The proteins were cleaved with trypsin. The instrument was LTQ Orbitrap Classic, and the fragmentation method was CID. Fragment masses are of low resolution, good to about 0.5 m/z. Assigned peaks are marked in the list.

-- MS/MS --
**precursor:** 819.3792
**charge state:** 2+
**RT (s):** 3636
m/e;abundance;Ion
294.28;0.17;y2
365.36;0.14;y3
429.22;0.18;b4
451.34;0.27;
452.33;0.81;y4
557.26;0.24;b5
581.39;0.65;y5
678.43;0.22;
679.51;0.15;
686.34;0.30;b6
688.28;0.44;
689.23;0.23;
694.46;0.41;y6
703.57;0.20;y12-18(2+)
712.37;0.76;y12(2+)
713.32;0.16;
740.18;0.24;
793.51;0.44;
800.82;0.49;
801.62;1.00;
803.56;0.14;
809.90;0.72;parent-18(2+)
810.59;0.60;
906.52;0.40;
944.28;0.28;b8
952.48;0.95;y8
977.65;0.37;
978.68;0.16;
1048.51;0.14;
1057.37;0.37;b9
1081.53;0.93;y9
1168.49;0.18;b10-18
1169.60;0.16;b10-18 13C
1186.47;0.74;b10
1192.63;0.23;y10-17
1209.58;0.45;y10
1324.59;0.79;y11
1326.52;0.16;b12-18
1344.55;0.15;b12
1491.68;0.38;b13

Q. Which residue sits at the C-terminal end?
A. Lysine (K).

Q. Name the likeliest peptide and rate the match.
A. VDVDQEEELESAFK (confidence 0.99)

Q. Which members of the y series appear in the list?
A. y2, y3, y4, y5, y6, y8, y9, y10, y11 and y12.

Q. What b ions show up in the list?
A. b4, b5, b6, b8, b9, b10, b12 and b13.

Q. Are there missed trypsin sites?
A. None.

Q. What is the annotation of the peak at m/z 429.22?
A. The peak at m/z 429.22 comes from b4, that is, the first 4 residues (VDVD), charge 1+.